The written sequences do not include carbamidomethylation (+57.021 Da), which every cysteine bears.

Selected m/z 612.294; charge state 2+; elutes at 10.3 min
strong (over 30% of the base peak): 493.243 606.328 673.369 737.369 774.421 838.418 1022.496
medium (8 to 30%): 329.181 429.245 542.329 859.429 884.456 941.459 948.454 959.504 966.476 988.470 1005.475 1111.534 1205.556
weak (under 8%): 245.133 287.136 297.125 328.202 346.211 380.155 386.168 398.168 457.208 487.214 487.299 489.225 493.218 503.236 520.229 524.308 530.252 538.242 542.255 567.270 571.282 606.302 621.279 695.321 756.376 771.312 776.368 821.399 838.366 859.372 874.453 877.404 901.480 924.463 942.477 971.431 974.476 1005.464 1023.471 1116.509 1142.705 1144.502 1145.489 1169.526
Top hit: AEGQTMLM(ox)QAK
How sure: very strong
Molecular formula: C49H86N14O18S2 | Observed mass: 1222.573 Da | Stretches of unproven order: A1-G3, Q9-K11
What each peak is: 245.133 -> int(ML); 287.136 -> int(GQT); 329.181 -> y3-NH3; 346.211 -> y3; 386.168 -> b4; 429.245 -> y4-CH4SO; 487.214 -> b5; 493.218 -> int(TMLM(ox)); 493.243 -> y4; 520.229 -> int(MLM(ox)Q); 542.329 -> y5-CH4SO; 606.328 -> y5; 673.369 -> y6-CH4SO; 737.369 -> y6; 774.421 -> y7-CH4SO; 838.418 -> y7; 959.504 -> y9-CH4SO; 966.476 -> y8

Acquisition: Digest: trypsin. Instrument used: timsTOF Pro.